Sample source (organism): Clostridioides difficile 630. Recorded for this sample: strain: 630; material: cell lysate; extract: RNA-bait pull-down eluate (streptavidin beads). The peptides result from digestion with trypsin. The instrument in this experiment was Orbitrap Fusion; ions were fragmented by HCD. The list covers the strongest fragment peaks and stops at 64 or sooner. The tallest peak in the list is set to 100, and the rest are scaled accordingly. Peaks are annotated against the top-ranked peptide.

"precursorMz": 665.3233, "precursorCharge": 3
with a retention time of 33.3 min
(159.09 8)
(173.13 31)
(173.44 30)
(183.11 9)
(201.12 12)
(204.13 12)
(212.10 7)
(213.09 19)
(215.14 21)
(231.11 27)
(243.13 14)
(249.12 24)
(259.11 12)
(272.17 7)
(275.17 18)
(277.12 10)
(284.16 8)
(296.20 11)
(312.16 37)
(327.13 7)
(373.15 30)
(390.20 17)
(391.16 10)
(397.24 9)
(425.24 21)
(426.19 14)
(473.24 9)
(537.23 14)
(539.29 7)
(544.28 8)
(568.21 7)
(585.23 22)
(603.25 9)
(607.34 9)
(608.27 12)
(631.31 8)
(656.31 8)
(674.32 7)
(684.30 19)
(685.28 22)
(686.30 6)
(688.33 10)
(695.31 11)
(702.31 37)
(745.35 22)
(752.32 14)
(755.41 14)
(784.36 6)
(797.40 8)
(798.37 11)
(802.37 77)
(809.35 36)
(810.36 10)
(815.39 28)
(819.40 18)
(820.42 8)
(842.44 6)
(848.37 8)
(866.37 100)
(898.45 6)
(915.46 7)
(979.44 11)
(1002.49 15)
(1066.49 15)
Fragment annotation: [(173.13, "internal IS-CO"), (183.11, "internal IS-H2O"), (201.12, "internal IS"), (204.13, "y2"), (212.10, "internal NP"), (213.09, "internal PD"), (249.12, "a2"), (259.11, "b2-H2O"), (275.17, "y3"), (277.12, "b2"), (312.16, "internal PDV"), (327.13, "internal NPD"), (373.15, "b3-H2O"), (390.20, "y4"), (391.16, "b3"), (425.24, "internal PDVI"), (473.24, "y5-CH4SO"), (537.23, "y5"), (585.23, "b5-H2O"), (603.25, "b5"), (608.27, "y6"), (631.31, "y7-CH4SO"), (674.32, "a6"), (684.30, "b6-H2O"), (685.28, "b6-NH3"), (688.33, "y8-CH4SO"), (695.31, "y7"), (702.31, "b6"), (745.35, "y9-CH4SO"), (752.32, "y8"), (797.40, "b7-H2O"), (798.37, "b7-NH3"), (802.37, "y10-CH4SO"), (809.35, "y9"), (815.39, "b7"), (848.37, "y10-H2O"), (866.37, "y10"), (979.44, "y11"), (1002.49, "y12-CH4SO"), (1066.49, "y12")]
Best match: EFNPDVIISIGGGSAM[Oxidation]DAGK (0.99)
Modifications: oxidation on M16
Elemental formula: C85H136N22O31S
Calculated mass: 1992.9463 Da
Precursor mass error: +0.9 ppm
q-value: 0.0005
Protein's organism: Clostridioides difficile
Order not shown by the fragments: E1-F2, P4-D5, G19-K20